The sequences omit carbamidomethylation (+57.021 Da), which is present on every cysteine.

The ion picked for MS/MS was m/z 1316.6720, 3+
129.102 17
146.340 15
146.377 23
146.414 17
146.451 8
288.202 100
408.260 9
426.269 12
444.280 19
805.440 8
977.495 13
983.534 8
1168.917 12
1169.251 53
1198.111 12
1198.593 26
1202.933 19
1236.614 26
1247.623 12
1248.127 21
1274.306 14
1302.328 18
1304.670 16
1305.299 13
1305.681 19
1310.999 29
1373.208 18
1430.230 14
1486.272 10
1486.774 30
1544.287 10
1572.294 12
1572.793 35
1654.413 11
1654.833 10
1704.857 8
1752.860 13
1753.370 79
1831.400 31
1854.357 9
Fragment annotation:
288.202 y2
426.269 b4-H2O
444.280 b4
805.440 b7
977.495 b9
983.534 y9
1198.111 y22^2
1247.623 y23^2
1248.127 y23^2+i
1310.999 precursor-NH3^3
1486.272 y27^2
1486.774 y27^2+i
1572.294 y29^2
1572.793 y29^2+i
1752.860 y32^2
Leading candidate: KLTTPTYGDLNHLVSATMSGVTTCLRFPGQLNADLR (prob. 0.60)

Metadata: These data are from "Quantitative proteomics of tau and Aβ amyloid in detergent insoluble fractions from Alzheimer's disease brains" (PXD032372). The sample under study is from Homo sapiens. Sample conditions: material: frontal cortex; clinical group: Alzheimer's disease. Digest: Lys-N. Instrument: Orbitrap Eclipse, HCD.